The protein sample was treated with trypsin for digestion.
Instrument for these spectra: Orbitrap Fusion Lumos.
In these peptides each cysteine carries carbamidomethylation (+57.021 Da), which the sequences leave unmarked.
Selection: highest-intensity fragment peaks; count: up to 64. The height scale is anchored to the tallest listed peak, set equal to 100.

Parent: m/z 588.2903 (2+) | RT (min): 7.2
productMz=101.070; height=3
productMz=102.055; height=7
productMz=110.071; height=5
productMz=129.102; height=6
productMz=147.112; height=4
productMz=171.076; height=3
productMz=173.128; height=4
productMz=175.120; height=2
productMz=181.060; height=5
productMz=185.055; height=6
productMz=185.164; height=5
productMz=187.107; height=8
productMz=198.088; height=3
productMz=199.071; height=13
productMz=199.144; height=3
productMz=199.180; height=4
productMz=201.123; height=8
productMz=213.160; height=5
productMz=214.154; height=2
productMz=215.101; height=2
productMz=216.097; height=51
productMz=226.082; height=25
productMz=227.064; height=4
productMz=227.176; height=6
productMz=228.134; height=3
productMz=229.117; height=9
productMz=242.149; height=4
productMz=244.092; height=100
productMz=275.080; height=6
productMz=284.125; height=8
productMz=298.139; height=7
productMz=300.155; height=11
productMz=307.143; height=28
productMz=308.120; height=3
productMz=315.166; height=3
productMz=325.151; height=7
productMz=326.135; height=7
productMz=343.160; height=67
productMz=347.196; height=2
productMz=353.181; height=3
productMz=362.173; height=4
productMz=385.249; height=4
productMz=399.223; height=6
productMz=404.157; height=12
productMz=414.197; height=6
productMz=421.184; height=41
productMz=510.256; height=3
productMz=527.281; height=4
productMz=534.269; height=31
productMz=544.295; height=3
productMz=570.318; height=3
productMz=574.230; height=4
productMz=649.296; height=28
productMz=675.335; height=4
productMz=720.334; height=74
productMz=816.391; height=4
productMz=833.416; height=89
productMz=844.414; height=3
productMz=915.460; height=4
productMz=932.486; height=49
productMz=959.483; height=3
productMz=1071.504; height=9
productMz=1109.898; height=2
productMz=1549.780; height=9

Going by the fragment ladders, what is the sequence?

Converting the precursor at m/z 588.2903 (2+) to neutral mass gives 1174.566 Da.

From a start of water plus a proton (19.018), the y ions read from the C-terminal end:
y1 147.112: +128.094 = K
y2 307.143: +160.031 = C(+57.02)
y3 421.184: +114.041 = N
y4 534.269: +113.085 = L/I
y5 649.296: +115.027 = D
y6 720.334: +71.038 = A
y7 833.416: +113.082 = L/I
y8 932.486: +99.070 = V
From the last y ion to the intact peptide (MH+): 243.09 = a mass that would fit D + Q, or E + N, or G + W

Beginning at a proton (1.007), read the b ions from the N-terminus:
b2 244.092: +243.085 = a mass that would fit D + Q, or E + N, or G + W
b3 343.160: +99.068 = V
b5 527.281: +184.121 = a mass that would fit A + L/I

Reading, N- to C-terminus: [243.085]VLADLNCK (unresolved stretches are given as masses). I and L are not distinguished.

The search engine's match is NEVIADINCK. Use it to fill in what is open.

The gap of 243.085 is NE, calculated 243.086.
The whole peptide comes to 1174.565 Da, against 1174.566 measured.

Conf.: very strong, 99%
Assignments:
244.09 → b2
833.42 → y7
720.33 → y6
343.16 → b3
216.10 → a2
932.49 → y8
421.18 → y3
534.27 → y4
307.14 → y2
649.30 → y5
226.08 → b2-H2O
404.16 → y3-NH3
300.16 → internal IAD
229.12 → internal EV
201.12 → internal EV-CO
326.14 → b3-NH3
325.15 → y5 2+
102.06 → immonium E
275.08 → internal NC
414.20 → internal ADIN
399.22 → internal VIAD
129.10 → y1-H2O
185.16 → internal VI-CO
213.16 → internal VI
147.11 → y1
816.39 → y7-NH3
227.06 → b2-NH3
915.46 → y8-NH3
527.28 → b5
228.13 → internal IN
510.26 → b5-NH3
315.17 → a3